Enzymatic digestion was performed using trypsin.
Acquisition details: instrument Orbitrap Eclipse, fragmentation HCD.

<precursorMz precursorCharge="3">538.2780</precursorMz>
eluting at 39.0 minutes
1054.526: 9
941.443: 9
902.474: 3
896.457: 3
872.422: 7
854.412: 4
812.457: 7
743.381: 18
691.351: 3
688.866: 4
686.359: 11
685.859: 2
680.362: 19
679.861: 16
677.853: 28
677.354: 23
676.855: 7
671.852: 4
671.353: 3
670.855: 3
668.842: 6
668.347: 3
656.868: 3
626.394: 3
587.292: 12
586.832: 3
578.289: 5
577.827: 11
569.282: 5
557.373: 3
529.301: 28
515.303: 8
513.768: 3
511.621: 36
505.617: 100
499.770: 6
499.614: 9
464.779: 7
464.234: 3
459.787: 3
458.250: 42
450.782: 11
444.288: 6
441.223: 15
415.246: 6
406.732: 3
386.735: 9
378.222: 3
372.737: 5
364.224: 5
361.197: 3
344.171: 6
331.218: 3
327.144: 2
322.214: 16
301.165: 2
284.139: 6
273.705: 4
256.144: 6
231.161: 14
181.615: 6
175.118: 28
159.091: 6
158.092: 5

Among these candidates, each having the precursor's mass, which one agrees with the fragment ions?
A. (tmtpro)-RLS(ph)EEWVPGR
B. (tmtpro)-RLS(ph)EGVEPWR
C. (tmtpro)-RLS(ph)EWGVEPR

Answer B: (tmtpro)-RLS(ph)EGVEPWR.

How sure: very high, 99%
Fragment matches:
158.092,y1-NH3
159.091,imm W
175.118,y1
231.161,b1^2
256.144,PW-CO internal
284.139,PW internal
322.214,b3-H3PO4^2
344.171,y2-NH3
361.197,y2
386.735,b4-H3PO4^2
415.246,b5-H3PO4^2
441.223,y3-NH3
458.250,y3
464.234,b5^2
464.779,b6-H3PO4^2
505.617,p-H3PO4^3
513.768,b6^2
529.301,b7-H3PO4^2
557.373,b2-NH3
569.282,y4-H2O
577.827,b8-H3PO4^2
578.289,b7^2
587.292,y4
668.347,y5-H2O
686.359,y5
743.381,y6
854.412,y7-H2O
872.422,y7
941.443,y8-H3PO4
1054.526,y9-H3PO4